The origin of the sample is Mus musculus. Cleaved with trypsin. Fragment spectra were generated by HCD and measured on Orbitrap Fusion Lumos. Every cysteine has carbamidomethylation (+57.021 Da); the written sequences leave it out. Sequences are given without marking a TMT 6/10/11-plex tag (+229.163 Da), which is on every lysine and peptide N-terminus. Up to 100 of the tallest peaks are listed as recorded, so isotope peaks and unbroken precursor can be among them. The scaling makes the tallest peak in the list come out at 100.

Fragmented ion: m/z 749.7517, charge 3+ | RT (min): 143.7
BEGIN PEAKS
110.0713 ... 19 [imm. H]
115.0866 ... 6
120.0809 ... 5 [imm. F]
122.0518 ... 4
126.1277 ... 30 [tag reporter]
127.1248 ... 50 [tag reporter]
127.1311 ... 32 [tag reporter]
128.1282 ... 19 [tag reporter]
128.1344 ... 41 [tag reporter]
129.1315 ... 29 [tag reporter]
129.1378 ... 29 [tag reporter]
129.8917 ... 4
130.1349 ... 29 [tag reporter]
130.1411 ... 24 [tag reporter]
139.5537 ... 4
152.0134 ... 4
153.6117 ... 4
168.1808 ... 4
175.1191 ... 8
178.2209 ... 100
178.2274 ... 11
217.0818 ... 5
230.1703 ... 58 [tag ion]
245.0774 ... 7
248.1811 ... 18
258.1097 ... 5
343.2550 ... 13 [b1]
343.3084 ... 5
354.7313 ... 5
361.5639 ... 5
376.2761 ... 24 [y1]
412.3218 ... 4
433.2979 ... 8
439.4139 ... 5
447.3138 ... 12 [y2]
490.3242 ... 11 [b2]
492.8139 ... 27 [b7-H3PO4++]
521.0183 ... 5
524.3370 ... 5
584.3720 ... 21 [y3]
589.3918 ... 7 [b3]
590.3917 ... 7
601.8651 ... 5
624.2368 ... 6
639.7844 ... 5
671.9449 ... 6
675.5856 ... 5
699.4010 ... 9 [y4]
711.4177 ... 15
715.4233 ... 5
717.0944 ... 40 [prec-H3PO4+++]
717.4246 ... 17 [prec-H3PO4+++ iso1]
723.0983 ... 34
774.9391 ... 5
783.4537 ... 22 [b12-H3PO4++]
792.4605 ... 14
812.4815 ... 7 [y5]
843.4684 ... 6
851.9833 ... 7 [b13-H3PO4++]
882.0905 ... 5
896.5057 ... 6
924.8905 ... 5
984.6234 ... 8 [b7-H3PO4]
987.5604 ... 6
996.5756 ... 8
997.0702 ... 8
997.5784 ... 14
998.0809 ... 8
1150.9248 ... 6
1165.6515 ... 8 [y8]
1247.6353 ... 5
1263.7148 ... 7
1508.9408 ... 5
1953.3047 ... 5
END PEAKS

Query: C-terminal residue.
Lysine, K.

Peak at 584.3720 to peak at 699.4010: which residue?
Measured gap 115.0290 versus residue mass 115.0269: a match to aspartate (D).

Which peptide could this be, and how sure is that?
LFVIRGS(ph)PQQIDHAK
Chance of being right: 99%

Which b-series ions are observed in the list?
b1, b2 and b3.

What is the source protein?
Far upstream element-binding protein 2 (Khsrp, Q3U0V1), residues 475 to 489.